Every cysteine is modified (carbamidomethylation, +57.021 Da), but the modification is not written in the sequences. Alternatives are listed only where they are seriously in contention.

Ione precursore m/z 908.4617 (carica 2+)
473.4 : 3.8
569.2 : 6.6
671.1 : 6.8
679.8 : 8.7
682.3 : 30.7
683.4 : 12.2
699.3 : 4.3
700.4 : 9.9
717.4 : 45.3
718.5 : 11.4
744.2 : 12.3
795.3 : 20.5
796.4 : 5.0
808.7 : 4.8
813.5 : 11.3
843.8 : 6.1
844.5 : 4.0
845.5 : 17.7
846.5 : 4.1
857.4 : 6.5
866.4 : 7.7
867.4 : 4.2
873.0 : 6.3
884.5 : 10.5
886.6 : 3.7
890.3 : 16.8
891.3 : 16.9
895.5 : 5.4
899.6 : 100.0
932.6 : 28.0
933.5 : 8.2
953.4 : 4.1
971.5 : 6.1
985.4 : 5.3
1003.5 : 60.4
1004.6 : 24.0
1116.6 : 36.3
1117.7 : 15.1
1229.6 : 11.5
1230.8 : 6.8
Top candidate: EAEEQLIASKPFYYK
Conf.: 0.99
Calculated monoisotopic mass: 1814.9091 Da | Intensity explained: 80% | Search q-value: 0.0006 | Protein: S-adenosylmethionine permease SAM3 (SAM3, Q08986) | Precursor neutral mass: 1814.909 Da | Residues the ladder does not order: E1-A2, P11-F12, Y13-K15
Ion assignments:
* 473.4 = y3
* 569.2 = b5-H2O
* 679.8 = y11 2+
* 682.3 = b6-H2O
* 700.4 = b6
* 717.4 = y5
* 718.5 = y5 M+1
* 744.2 = y12 2+
* 808.7 = y13 2+
* 813.5 = b7
* 845.5 = y6
* 846.5 = y6 M+1
* 866.4 = b8-H2O
* 884.5 = b8
* 899.6 = parent-H2O 2+
* 932.6 = y7
* 933.5 = y7 M+1
* 953.4 = b9-H2O
* 971.5 = b9
* 1003.5 = y8
* 1004.6 = y8 M+1
* 1116.6 = y9
* 1117.7 = y9 M+1
* 1229.6 = y10
* 1230.8 = y10 M+1

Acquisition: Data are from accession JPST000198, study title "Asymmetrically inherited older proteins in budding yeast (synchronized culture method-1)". Sample species: Saccharomyces cerevisiae. The study looks for older proteins that are asymmetrically kept by budding yeast mother cells during division. Cells were synchronized in G1 with alpha-factor mating pheromone, then grown through one cycle while newly made proteins were labelled with a stable isotope amino acid. Mother and daughter cells were then separated and analysed in three datasets, each split into fractions. Conditions of this sample: material: mother cells; treatment: alpha-factor synchronization; time: one cell cycle after G1 release; fraction: fraction 5. The proteins underwent trypsin digestion. Measurements were performed with LTQ Orbitrap as the instrument. Fragment masses are of low resolution, good to about 0.5 m/z.